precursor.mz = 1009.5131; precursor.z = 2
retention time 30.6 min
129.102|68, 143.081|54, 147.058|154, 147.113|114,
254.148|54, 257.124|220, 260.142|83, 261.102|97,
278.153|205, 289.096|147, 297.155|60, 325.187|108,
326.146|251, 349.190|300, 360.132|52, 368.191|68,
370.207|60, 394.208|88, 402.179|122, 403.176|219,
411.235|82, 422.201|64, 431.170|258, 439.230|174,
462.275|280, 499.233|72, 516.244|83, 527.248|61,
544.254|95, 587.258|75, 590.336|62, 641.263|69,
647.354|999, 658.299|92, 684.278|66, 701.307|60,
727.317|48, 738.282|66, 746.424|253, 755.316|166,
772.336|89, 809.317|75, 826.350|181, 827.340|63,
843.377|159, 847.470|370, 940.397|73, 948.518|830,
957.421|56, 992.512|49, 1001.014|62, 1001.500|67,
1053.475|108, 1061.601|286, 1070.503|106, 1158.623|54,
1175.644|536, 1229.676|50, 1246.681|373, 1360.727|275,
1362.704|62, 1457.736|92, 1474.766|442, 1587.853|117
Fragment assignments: y1 at 147.11, y2 at 278.15, y3 at 349.19, y4 at 462.28, y5 at 590.34, y6 at 647.35, y7 at 746.42, y8 at 847.47, y9 at 948.52, y10 at 1061.60, y11 at 1175.64, y12 at 1246.68, y13 at 1360.73, y14 at 1474.77, y15 at 1587.85, b2 at 143.08, b3 at 257.12, b4 at 431.17, b5 at 544.25, b6 at 658.30, b7 at 772.34, b8 at 843.38, b9 at 957.42, b10 at 1070.50, y1-H2O at 129.10, y2-H2O at 260.14, y11-NH3 at 1158.62, y14-NH3 at 1457.74, b7-NH3 at 755.32, b8-NH3 at 826.35, b9-NH3 at 940.40, b10-NH3 at 1053.48, a4 at 403.18, int. NC[+71.0371]-CO at 261.10, int. NC[+71.0371] at 289.10, int. ANC[+71.0371] at 360.13, int. GQLA at 370.21, int. NC[+71.0371]L at 402.18
Sequences that fit:
1. AANC[+71.0371]LNNANITTVGQLAMK (0.90)
Elemental formula: C83H144N26O28S2
Calculated mass: 2017.0085 Da
Intensity explained: 79%
Protein: DNA-directed RNA polymerase subunit alpha (rpoA, B2UL53)
Species: Akkermansia muciniphila
Neutral mass: 2017.012 Da

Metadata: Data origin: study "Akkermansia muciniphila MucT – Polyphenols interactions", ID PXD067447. Sample origin: Akkermansia muciniphila ATCC BAA-835. Experimental condition: strain: MucT (ATCC BAA-835); material: cells; medium: basal medium; treatment: vehicle control; time: 21 h. enzyme=trypsin. The instrument was Orbitrap Exploris 480, and the fragmentation method was HCD.